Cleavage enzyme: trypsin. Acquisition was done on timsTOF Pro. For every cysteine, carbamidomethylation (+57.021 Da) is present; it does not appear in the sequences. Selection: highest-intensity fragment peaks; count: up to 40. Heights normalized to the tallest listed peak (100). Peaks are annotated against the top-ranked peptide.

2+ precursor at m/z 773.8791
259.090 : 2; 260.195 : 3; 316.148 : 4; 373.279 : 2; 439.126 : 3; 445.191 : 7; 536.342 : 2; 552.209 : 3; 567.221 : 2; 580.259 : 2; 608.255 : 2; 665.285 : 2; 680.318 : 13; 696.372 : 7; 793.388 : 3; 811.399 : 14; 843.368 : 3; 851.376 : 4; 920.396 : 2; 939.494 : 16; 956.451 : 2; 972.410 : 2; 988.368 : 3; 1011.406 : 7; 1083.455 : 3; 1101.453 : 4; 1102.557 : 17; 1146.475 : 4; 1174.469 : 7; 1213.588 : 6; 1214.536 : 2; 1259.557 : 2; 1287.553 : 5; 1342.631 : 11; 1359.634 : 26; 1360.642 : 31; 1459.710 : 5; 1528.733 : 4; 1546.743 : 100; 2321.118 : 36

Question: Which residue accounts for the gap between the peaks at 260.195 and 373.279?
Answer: That is a gap of 113.084, so it matches leucine or isoleucine (L/I) (residue mass 113.084).

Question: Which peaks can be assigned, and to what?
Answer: 260.195: y2 +LK; 373.279: y3 +L; 536.342: y4 +Y; 696.372: y5 +C; 811.399: y6 +D; 939.494: y7 +K; 1102.557: y8 +Y; 1360.642: y10 +EE; 1459.710: y11 +V; 316.148: b3 +SVE; 445.191: b4 +E; 608.255: b5 +Y; 851.376: b7 +KD; 1011.406: b8 +C; 1174.469: b9 +Y; 1287.553: b10 +L; 793.388: y6-H2O; 1213.588: y9-H2O; 1342.631: y10-H2O; 580.259: a5; 1146.475: a9; 1259.557: a10; 1546.743: precursor; 259.090: int. EE; 439.126: int. DCY; 552.209: int. DCYL; 567.221: int. YKDC

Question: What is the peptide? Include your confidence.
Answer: SVEEYKDCYLLK
Posterior probability: 99%

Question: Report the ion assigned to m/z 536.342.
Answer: Ion: y4. m/z: 536.342. Corresponds to the last 4 residues (YLLK), charge 1+.

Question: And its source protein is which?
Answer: Serotransferrin (tfa, A0A6P6R1R1, Carassius auratus), residues 240 to 251; it is shared, with other genes numbering 3.